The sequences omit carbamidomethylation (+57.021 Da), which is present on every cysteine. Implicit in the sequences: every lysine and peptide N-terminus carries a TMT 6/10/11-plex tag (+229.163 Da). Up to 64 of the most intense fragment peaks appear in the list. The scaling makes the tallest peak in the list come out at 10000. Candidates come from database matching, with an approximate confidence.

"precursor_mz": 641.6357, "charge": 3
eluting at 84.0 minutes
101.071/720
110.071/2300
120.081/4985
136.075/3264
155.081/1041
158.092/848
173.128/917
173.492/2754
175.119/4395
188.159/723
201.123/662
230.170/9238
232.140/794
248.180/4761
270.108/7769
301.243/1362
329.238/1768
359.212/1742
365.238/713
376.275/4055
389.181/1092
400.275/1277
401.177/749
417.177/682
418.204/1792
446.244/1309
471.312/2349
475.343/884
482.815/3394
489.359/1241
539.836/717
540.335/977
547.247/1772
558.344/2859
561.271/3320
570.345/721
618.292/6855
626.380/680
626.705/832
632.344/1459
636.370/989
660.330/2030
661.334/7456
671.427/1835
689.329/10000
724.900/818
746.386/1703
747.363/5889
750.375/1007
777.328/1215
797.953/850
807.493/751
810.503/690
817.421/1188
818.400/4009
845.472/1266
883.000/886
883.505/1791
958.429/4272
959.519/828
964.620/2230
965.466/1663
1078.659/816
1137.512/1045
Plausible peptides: {"ESDGAPGDFASLENER": "almost certain, 99%"}
Modifications: only the fixed ones | Molecular formula: C77[13C]4H124N21[15N]O32 | Precursor mass error: -0.2 ppm | Matched intensity: 56% | Bonds covered: 13 of 15 | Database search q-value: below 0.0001 | Neutral mass: 1921.885 Da
Assignments:
101.071/720 ?
110.071/2300 ?
120.081/4985 F immonium
136.075/3264 ?
155.081/1041 ?
158.092/848 y1-NH3
173.128/917 ?
173.492/2754 ?
175.119/4395 y1
188.159/723 ?
201.123/662 ?
230.170/9238 cleaved tag
232.140/794 ?
248.180/4761 ?
270.108/7769 internal PGD
301.243/1362 ?
329.238/1768 ?
359.212/1742 b1
365.238/713 ?
376.275/4055 ?
389.181/1092 ?
400.275/1277 ?
401.177/749 y3-NH3
417.177/682 internal PGDF
418.204/1792 y3
446.244/1309 b2
471.312/2349 ?
475.343/884 ?
482.815/3394 ?
489.359/1241 ?
539.836/717 ?
540.335/977 ?
547.247/1772 y4
558.344/2859 ?
561.271/3320 b3
570.345/721 ?
618.292/6855 b4
626.380/680 ?
626.705/832 ?
632.344/1459 ?
636.370/989 ?
660.330/2030 y5
661.334/7456 a5
671.427/1835 ?
689.329/10000 b5
724.900/818 ?
746.386/1703 ?
747.363/5889 y6
750.375/1007 ?
777.328/1215 ?
797.953/850 ?
807.493/751 ?
810.503/690 ?
817.421/1188 ?
818.400/4009 y7
845.472/1266 ?
883.000/886 ?
883.505/1791 ?
958.429/4272 b8
959.519/828 ?
964.620/2230 ?
965.466/1663 y8
1078.659/816 ?
1137.512/1045 y10

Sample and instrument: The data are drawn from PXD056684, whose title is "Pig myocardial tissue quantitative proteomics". The sample comes from Sus scrofa domesticus. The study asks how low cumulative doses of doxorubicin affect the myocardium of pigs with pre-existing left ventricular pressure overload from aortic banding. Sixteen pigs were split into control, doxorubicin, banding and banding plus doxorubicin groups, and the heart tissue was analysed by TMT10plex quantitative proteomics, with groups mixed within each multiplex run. Conditions of this sample: strain: Large White; material: myocardial tissue. The protease used was trypsin. Instrument and fragmentation method: Orbitrap Fusion, HCD.